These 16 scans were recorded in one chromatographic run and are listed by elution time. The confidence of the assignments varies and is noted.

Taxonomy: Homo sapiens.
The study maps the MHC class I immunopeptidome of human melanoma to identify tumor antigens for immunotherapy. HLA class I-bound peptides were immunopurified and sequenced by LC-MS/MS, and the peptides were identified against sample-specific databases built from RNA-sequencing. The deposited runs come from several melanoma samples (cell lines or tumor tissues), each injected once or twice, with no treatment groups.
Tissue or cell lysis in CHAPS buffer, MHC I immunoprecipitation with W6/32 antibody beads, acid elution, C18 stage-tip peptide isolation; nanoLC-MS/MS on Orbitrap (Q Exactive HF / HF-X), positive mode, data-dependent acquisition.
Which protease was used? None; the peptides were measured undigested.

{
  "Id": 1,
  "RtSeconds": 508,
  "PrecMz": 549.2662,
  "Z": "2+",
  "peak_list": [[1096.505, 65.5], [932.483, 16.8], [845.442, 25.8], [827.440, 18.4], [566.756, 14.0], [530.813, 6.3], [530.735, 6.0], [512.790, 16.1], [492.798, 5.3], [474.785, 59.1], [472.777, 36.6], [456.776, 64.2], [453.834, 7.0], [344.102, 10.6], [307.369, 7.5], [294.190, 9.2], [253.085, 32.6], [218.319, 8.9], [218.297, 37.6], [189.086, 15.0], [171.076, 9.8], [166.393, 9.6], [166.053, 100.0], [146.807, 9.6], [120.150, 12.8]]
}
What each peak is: no ion series assigned
Ranked matches: not identified

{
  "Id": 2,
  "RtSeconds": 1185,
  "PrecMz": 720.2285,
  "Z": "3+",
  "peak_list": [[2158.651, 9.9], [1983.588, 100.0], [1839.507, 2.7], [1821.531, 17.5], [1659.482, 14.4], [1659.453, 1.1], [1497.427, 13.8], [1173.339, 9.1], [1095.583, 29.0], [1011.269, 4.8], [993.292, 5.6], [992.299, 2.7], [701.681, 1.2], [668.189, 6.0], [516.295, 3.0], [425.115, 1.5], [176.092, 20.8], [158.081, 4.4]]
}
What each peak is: no ion series assigned
Ranked matches: unknown

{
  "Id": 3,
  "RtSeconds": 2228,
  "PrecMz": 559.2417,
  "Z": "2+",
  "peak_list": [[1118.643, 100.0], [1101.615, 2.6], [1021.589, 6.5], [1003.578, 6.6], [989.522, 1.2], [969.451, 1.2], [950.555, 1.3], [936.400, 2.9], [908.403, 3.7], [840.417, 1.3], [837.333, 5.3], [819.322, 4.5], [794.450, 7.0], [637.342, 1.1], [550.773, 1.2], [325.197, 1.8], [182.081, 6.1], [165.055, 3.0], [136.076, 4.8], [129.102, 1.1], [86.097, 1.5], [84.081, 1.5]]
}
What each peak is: no ion series assigned
Ranked matches: no reliable match

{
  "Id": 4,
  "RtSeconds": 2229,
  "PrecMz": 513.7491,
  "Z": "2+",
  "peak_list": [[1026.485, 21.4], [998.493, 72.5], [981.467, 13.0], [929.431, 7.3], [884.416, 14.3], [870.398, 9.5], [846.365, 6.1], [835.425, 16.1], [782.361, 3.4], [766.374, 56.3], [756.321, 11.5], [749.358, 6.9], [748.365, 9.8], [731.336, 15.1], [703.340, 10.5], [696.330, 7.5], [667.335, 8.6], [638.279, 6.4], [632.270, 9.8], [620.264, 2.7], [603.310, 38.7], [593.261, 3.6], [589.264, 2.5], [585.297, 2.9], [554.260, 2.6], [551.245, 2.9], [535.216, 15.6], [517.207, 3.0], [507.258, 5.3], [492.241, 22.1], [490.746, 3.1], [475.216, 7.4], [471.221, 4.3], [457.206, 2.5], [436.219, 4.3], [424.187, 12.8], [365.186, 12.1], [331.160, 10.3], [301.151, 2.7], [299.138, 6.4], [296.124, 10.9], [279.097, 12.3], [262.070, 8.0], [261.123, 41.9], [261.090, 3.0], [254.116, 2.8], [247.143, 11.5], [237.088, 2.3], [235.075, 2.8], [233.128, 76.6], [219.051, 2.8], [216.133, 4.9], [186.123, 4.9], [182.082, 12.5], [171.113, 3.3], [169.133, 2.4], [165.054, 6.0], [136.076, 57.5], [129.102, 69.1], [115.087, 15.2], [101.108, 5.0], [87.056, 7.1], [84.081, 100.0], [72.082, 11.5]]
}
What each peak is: no ion series assigned
Ranked matches: unidentified

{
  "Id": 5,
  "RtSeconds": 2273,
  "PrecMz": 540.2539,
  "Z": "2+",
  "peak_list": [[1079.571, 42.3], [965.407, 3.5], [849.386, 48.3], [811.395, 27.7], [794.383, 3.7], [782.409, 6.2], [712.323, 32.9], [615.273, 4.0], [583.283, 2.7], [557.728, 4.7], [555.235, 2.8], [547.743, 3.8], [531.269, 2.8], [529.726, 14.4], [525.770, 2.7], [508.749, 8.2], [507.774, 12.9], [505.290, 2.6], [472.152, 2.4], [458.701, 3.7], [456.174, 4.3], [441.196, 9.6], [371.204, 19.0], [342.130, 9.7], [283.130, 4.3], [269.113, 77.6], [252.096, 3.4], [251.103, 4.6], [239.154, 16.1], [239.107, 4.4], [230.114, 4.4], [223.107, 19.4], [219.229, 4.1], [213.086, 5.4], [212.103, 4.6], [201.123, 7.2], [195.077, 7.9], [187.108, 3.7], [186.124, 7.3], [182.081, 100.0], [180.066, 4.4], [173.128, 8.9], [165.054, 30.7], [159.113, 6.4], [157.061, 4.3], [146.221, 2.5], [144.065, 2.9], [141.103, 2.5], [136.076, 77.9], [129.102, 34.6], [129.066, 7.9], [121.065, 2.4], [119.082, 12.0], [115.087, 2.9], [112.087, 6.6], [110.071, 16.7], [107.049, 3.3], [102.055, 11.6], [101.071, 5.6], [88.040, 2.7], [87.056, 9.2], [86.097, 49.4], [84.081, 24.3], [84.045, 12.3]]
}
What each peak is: immonium E-H2O = 84.045, immonium K-NH3 = 84.081, immonium N = 87.056, immonium D = 88.040, a2 = 101.071, immonium E = 102.055, b2 = 129.066, immonium Y = 136.076, int VS-CO = 159.113, y1 = 182.081, int GK = 186.124, int VS = 187.108, int NP = 212.103, int PD = 213.086, y2-H2O = 251.103, y2 = 269.113, int PDE = 342.130, b4 = 371.204, int PDEV = 441.196, int NPDE = 456.174, b6 = 583.283, b7 = 712.323, b8 = 811.395
Ranked matches:
1. AGKNPDEVSY, almost certain, 98%
Theoretical neutral mass: 1078.4931 Da | Intensity explained: 52% | Cleavages seen: 6 of 9 | From protein: Pre-mRNA-splicing factor SLU7 (SLU7, O95391) | Organism: Homo sapiens

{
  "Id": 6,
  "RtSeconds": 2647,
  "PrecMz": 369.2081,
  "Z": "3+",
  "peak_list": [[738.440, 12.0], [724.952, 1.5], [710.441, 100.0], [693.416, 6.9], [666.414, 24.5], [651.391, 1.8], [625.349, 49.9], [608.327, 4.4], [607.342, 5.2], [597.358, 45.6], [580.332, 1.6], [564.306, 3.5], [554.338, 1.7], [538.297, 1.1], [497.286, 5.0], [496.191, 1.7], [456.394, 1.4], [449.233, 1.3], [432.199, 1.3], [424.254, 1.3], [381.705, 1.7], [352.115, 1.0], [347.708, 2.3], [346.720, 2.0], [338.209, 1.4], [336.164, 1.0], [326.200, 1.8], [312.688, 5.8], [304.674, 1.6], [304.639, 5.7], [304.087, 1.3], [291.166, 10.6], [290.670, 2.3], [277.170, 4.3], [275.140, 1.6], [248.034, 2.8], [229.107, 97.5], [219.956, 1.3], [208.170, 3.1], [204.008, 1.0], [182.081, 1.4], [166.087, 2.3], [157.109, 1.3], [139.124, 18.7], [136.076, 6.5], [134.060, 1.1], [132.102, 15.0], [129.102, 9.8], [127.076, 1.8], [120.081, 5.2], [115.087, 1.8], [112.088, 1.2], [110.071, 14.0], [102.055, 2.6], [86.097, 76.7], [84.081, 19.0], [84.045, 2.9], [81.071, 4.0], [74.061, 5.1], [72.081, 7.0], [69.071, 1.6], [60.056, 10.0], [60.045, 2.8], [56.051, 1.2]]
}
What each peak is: immonium V = 72.081, immonium T = 74.061, immonium E-H2O = 84.045, immonium L/I = 86.097, immonium E = 102.055, immonium R-NH3 = 112.088, immonium F = 120.081, y1 = 166.087, b5-NH3^2 = 290.670, b6-H2O^2 = 346.720, int PLMVL = 554.338, b5-NH3 = 580.332, b5 = 597.358, y5 = 608.327, b6-NH3 = 693.416, b6 = 710.441
Ranked matches:
1. RPLMVLTEF, about even, 45%

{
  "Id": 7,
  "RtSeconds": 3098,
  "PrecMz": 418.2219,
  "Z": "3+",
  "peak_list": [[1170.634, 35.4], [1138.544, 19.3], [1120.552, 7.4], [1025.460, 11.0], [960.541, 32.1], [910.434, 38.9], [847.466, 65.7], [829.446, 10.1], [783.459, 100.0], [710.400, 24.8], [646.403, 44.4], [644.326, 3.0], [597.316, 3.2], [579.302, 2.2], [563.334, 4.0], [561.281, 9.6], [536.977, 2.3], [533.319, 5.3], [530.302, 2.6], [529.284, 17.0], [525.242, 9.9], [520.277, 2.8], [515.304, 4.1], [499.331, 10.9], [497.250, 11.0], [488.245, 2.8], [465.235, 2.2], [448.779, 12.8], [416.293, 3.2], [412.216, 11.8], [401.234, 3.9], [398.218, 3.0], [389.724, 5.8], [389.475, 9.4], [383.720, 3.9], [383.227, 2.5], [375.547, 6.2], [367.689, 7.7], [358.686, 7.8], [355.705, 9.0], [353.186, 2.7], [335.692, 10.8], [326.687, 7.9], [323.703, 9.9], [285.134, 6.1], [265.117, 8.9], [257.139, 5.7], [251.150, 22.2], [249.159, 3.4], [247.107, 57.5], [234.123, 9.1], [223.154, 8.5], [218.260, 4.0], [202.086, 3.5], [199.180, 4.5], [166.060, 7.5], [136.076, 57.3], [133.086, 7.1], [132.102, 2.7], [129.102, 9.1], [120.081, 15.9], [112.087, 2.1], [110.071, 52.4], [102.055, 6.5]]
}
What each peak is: a1 = 102.055, immonium H = 110.071, immonium R-NH3 = 112.087, immonium F = 120.081, y1 = 132.102, immonium Y = 136.076, a2 = 265.117, y5-CH4SO^2 = 323.703, y5^2 = 355.705, int LHF = 398.218, parent-H2O^3 = 412.216, y3 = 416.293, y4-CH4SO = 499.331, b4-H2O = 525.242, b8^2 = 561.281, y4 = 563.334, int FM(+15.99)RK = 579.302, y5-CH4SO = 646.403, y5 = 710.400, y6-CH4SO = 783.459, y6 = 847.466, y7 = 960.541
Ranked matches:
1. EYLHFM(+15.99)RKI, almost certain, 99%
Theoretical neutral mass: 1251.6434 Da | Intensity explained: 54% | Cleavages seen: 6 of 8

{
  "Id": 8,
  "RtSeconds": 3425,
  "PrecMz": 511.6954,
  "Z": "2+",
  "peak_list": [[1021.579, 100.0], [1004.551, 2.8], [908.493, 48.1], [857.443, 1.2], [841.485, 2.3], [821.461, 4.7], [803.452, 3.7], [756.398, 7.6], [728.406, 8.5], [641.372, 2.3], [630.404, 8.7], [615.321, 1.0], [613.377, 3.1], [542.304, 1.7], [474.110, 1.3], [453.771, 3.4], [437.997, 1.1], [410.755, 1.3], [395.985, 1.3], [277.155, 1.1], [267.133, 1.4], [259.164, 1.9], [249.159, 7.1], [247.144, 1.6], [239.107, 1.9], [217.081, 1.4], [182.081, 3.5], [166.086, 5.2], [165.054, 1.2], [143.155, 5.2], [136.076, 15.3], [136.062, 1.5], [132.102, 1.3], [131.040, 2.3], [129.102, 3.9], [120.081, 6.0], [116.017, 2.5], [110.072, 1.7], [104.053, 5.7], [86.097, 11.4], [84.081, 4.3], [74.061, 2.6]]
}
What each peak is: no ion series assigned
Ranked matches: unknown

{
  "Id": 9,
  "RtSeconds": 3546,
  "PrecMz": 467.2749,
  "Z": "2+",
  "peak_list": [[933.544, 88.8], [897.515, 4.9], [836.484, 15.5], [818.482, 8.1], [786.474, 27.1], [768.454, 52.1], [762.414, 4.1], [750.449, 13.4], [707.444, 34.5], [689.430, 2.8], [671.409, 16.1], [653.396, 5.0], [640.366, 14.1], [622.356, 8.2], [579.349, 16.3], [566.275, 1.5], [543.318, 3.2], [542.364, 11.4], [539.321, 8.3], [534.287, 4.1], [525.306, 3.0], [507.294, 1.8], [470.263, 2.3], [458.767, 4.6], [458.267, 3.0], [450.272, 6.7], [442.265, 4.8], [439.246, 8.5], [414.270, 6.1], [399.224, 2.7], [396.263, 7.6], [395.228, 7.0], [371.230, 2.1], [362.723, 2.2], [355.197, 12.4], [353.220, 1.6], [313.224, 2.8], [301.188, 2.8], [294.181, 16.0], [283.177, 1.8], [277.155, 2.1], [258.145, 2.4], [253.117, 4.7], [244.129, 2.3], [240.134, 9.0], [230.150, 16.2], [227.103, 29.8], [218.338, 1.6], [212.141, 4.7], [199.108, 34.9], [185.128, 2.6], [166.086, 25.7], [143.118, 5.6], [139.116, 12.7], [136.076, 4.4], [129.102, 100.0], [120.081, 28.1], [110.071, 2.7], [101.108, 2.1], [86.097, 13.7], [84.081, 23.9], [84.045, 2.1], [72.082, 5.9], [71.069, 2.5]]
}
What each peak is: immonium E-H2O = 84.045, immonium K-NH3 = 84.081, immonium L/I = 86.097, immonium K = 101.108, immonium F = 120.081, y1 = 166.086, int LA = 185.128, a2 = 199.108, int TK-H2O = 212.141, b2 = 227.103, int TK = 230.150, int EK-H2O = 240.134, int EK = 258.145, y2-NH3 = 277.155, int ATK-H2O = 283.177, y2 = 294.181, int ATK = 301.188, int KLA = 313.224, int EKL-H2O = 353.220, b3 = 355.197, int EKL = 371.230, y3 = 395.228, int KLAT = 414.270, int EKLA = 442.265, b4-H2O = 450.272, parent-H2O^2 = 458.267, b5 = 539.321, y5 = 579.349, b6-H2O = 622.356, b6 = 640.366, y6-H2O = 689.430, y6 = 707.444, b7-H2O = 750.449, b7 = 768.454, y7-H2O = 818.482, y7 = 836.484, parent = 933.544
Ranked matches:
1. PEKLATKF, highly likely, 95%
Theoretical neutral mass: 932.5331 Da | Intensity explained: 68% | Cleavages seen: 6 of 7 | From protein: Proteasome adapter and scaffold protein ECM29 (ECPAS, Q5VYK3) | Organism: Homo sapiens

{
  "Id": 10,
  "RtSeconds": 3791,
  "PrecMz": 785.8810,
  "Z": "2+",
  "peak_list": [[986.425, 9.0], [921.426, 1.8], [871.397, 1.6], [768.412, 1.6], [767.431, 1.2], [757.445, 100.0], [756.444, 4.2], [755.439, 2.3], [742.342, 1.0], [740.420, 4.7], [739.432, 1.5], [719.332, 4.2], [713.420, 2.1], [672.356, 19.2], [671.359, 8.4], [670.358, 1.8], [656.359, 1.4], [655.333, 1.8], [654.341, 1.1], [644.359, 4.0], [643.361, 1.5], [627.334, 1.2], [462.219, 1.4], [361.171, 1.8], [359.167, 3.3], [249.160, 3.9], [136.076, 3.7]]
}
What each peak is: no ion series assigned
Ranked matches: no peptide assigned

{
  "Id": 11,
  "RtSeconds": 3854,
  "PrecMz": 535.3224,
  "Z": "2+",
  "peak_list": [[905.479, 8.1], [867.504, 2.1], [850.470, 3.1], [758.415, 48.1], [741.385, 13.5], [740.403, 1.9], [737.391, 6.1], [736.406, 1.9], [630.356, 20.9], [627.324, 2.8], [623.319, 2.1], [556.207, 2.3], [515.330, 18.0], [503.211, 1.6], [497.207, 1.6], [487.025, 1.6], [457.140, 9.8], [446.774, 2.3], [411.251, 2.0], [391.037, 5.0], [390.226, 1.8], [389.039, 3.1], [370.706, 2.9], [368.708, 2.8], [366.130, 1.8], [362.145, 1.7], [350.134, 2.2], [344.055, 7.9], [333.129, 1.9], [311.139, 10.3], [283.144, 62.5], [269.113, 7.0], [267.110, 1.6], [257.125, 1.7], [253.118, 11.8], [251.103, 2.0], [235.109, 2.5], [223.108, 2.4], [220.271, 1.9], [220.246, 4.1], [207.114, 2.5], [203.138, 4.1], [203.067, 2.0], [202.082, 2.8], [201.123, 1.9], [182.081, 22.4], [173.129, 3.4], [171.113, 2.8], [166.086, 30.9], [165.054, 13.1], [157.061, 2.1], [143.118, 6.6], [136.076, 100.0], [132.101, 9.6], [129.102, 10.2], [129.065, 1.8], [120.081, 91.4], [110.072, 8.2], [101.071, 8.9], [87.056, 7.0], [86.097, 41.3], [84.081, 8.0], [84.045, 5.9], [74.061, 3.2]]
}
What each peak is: no ion series assigned
Ranked matches: not identified

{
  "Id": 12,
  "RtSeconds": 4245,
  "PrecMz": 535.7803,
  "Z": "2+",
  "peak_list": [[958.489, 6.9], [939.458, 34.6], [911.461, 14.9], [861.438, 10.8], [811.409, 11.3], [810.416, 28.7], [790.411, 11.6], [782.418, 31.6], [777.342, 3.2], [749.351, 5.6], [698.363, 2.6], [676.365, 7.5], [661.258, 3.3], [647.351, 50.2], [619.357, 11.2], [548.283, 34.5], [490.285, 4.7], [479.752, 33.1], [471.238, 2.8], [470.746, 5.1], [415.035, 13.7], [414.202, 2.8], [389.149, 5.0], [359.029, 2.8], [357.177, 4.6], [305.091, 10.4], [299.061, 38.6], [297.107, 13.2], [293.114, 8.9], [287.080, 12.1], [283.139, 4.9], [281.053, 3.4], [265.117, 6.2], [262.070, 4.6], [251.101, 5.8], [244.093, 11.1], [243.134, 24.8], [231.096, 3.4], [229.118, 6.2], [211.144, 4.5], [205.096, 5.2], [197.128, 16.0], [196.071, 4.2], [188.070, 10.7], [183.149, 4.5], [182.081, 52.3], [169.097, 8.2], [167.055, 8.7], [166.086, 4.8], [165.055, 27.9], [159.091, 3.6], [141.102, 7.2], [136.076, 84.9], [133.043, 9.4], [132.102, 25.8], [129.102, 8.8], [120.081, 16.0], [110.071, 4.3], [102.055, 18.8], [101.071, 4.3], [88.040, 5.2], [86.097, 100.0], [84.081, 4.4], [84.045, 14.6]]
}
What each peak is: no ion series assigned
Ranked matches: no confident match

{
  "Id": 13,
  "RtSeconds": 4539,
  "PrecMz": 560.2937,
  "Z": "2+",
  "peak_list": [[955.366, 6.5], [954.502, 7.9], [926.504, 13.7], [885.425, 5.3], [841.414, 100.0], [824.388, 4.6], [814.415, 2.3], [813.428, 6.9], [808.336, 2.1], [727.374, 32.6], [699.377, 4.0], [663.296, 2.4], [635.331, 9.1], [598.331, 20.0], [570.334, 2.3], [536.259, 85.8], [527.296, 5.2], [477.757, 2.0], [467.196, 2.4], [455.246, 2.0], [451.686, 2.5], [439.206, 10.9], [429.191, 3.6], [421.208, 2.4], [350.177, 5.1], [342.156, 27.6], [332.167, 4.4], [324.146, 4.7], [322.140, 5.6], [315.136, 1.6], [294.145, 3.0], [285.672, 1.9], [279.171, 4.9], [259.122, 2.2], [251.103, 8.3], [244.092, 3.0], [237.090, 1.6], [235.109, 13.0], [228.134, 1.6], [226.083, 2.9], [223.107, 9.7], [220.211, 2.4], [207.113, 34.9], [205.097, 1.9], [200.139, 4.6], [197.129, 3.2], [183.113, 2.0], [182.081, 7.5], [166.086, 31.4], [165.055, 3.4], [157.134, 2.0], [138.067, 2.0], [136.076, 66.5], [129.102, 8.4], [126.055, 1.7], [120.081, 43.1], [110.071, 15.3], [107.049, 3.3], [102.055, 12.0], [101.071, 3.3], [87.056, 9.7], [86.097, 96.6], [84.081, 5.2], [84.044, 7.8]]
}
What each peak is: immonium E-H2O = 84.044, immonium L/I = 86.097, immonium N = 87.056, immonium E = 102.055, immonium F = 120.081, a2 = 157.134, y1 = 166.086, int NL-CO = 200.139, int EN-H2O = 226.083, int NL = 228.134, int EN = 244.092, y2 = 279.171, b8^2 = 421.208, b9^2 = 477.757, b5 = 527.296, a6 = 570.334, b6 = 598.331, a7 = 699.377, b7 = 727.374, b8-NH3 = 824.388, b8 = 841.414, a9 = 926.504, b9 = 954.502
Ranked matches:
1. ALRDAAENLF, highly likely, 90%
Theoretical neutral mass: 1118.5720 Da | Intensity explained: 51% | Cleavages seen: 5 of 9 | From protein: Heat shock factor-binding protein 1-like protein 1 (HSBP1L1, C9JCN9) | Organism: Homo sapiens
Probable second peptide in the scan: AYSYVPPHW [z=2] - y1 = 205.097, b2 = 235.109, b3 = 322.140, y2 = 342.156, y3 = 439.206, y4 = 536.259, y5 = 635.331, y7 = 885.425

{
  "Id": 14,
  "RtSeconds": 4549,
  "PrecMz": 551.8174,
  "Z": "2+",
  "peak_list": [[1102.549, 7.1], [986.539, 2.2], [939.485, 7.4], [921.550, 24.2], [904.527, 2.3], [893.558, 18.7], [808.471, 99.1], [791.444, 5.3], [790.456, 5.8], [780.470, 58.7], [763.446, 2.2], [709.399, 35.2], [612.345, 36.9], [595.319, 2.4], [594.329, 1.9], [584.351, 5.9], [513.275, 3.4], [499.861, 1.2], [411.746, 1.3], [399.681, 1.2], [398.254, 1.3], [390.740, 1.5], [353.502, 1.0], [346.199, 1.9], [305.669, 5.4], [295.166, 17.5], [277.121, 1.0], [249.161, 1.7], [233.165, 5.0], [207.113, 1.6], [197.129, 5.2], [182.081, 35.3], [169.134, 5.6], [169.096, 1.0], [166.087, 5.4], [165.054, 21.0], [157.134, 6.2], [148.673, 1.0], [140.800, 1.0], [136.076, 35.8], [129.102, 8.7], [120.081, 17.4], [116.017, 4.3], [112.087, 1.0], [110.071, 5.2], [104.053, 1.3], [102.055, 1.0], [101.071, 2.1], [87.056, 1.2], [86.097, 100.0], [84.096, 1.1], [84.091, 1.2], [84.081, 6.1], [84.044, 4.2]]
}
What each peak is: immonium Q-NH3 = 84.044, immonium L/I = 86.097, a1 = 101.071, immonium R-NH3 = 112.087, immonium Y = 136.076, int VP-CO = 169.134, y1 = 182.081, int VP = 197.129, y2 = 295.166, b6-H2O^2 = 346.199, b3 = 398.254, b4 = 513.275, a5 = 584.351, b5-H2O = 594.329, b5-NH3 = 595.319, b5 = 612.345, b6 = 709.399, a7 = 780.470, b7-H2O = 790.456, b7-NH3 = 791.444, b7 = 808.471, a8 = 893.558, b8-NH3 = 904.527, b8 = 921.550
Ranked matches:
1. QIRDVPVLY, highly likely, 95%
Theoretical neutral mass: 1101.6182 Da | Intensity explained: 81% | Cleavages seen: 6 of 8 | From protein: Pre-mRNA-processing-splicing factor 8 (PRPF8, Q6P2Q9) | Organism: Homo sapiens

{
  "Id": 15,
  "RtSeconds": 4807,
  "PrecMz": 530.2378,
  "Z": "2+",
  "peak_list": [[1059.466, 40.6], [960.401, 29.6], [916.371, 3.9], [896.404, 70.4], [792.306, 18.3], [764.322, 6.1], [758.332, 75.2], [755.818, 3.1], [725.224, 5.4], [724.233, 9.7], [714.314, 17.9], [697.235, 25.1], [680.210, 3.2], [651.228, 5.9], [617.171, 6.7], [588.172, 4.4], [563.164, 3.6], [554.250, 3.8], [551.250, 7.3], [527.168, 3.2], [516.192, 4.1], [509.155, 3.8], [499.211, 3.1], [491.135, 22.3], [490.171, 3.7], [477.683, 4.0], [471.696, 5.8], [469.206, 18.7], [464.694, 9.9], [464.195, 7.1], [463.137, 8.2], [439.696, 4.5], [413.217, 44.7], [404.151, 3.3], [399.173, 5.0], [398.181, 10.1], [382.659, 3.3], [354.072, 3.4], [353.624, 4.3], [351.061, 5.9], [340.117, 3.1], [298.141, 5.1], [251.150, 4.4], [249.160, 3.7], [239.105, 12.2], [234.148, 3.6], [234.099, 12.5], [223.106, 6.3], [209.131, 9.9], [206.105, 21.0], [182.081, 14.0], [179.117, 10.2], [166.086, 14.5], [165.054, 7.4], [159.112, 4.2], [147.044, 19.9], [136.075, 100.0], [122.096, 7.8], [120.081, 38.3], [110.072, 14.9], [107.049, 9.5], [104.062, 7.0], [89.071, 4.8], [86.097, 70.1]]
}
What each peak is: no ion series assigned
Ranked matches: unassigned

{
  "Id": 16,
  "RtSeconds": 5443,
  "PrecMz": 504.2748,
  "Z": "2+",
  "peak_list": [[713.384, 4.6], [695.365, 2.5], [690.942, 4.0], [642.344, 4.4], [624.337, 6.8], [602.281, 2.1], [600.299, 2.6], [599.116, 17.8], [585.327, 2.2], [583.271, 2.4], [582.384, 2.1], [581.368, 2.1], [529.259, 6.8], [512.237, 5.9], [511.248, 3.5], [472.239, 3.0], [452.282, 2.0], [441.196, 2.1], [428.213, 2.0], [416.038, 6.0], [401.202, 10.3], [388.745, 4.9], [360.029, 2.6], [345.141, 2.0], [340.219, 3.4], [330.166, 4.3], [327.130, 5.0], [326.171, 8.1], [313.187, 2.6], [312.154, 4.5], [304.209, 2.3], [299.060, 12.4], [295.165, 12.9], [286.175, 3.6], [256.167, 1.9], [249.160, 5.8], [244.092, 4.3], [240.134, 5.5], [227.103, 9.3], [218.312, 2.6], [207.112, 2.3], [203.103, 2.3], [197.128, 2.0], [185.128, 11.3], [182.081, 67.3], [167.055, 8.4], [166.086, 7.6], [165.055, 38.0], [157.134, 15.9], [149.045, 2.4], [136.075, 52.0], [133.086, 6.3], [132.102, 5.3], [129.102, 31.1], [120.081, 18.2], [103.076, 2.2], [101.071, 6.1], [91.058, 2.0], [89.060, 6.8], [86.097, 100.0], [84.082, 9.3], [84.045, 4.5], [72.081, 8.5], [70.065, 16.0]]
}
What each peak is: immonium Q-NH3 = 84.045, immonium L/I = 86.097, immonium Q = 101.071, immonium Y = 136.075, a2 = 157.134, y1 = 182.081, b2 = 185.128, int QD = 244.092, int TLA = 286.175, y2 = 295.165, int DTL-H2O = 312.154, b3 = 313.187, int QDT-H2O = 327.130, int DTL = 330.166, int QDT = 345.141, int DTLA = 401.202, b4 = 428.213, b5-H2O = 511.248, b5-NH3 = 512.237, b5 = 529.259, b6-H2O = 624.337, b6 = 642.344, y6 = 695.365, b7 = 713.384
Ranked matches:
1. ALQDTLALY, almost certain, 98%
Theoretical neutral mass: 1006.5335 Da | Intensity explained: 55% | Cleavages seen: 7 of 8 | From protein: Spectrin beta chain, non-erythrocytic 1 (SPTBN1, Q01082) | Organism: Homo sapiens